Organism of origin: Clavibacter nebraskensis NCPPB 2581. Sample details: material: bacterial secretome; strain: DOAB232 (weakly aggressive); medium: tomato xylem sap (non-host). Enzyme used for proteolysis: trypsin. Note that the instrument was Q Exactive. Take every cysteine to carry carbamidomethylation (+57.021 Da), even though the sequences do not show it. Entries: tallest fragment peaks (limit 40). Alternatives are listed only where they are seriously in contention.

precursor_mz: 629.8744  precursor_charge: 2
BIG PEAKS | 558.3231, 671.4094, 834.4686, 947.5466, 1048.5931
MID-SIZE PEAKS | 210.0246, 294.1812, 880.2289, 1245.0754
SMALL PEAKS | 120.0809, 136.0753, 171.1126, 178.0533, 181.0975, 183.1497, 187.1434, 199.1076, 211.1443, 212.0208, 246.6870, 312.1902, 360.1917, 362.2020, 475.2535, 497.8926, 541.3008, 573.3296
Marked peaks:
  362.2020 y3
  558.3231 y5
  671.4094 y6
  834.4686 y7
  947.5466 y8
  1048.5931 y9
  573.3296 y10^2
  211.1443 b2
  312.1902 b3
  541.3008 y5-17
  294.1812 b3-18
  183.1497 a2
  171.1126 internal PT-28
  181.0975 internal PT-18
  199.1076 internal PT
  475.2535 internal PTLY
  136.0753 imm. Y
Candidate: LPTLYLPVNTK
Confidence: secure
PTMs: none | Formula: C60H99N13O16 | Precursor mass error: +0.8 ppm | Share of listed intensity explained: 85% | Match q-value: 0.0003 | Residues the ladder does not order: P7-V8, N9-K11